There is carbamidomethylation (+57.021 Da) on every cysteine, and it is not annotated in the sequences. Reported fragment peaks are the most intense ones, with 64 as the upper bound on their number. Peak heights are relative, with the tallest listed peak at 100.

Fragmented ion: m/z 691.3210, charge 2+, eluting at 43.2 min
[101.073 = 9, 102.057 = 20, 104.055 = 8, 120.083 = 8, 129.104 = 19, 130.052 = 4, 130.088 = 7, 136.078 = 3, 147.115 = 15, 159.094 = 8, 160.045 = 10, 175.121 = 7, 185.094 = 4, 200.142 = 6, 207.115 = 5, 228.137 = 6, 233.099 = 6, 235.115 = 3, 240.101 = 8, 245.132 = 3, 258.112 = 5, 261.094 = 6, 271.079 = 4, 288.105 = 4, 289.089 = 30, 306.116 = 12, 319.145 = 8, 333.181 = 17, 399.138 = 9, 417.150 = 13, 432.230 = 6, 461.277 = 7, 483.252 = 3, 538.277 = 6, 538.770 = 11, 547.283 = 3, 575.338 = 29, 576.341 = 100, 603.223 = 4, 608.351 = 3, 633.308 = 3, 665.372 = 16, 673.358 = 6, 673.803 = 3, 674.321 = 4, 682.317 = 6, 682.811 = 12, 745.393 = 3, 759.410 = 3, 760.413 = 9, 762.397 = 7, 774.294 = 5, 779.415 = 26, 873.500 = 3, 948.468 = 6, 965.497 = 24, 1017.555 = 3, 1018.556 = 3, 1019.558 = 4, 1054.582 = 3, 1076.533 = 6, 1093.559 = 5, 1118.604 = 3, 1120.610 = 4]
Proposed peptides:
1. [Formyl]-MEQWNGFKGEK (80%)
2. something unlisted (20%)
Neutral mass: 1380.627 Da
Fragment assignments:
* 147.115 = y1
* 333.181 = y3
* 461.277 = y4
* 608.351 = y5
* 665.372 = y6
* 779.415 = y7
* 965.497 = y8
* 483.252 = y8++
* 1093.559 = y9
* 547.283 = y9++
* 160.045 = b1
* 289.089 = b2
* 417.150 = b3
* 774.294 = b6
* 129.104 = y1-H2O
* 130.088 = y1-NH3
* 948.468 = y8-NH3
* 1076.533 = y9-NH3
* 538.277 = y9-H2O++
* 538.770 = y9-NH3++
* 271.079 = b2-H2O
* 399.138 = b3-H2O
* 261.094 = a2
* 682.317 = precursor-H2O++
* 682.811 = precursor-NH3++
* 240.101 = int(EQ-H2O)
* 258.112 = int(EQ)
* 319.145 = int(NGF)
* 101.073 = immonium Q
* 102.057 = immonium E
* 104.055 = immonium M
* 120.083 = immonium F
* 159.094 = immonium W

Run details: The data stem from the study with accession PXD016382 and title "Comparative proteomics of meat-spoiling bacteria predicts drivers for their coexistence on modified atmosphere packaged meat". The sample: material: bacterial cells; medium: meat simulation medium; time: exponential growth phase. The proteins underwent trypsin digestion. MS instrument: Q Exactive HF-X | fragmentation: HCD.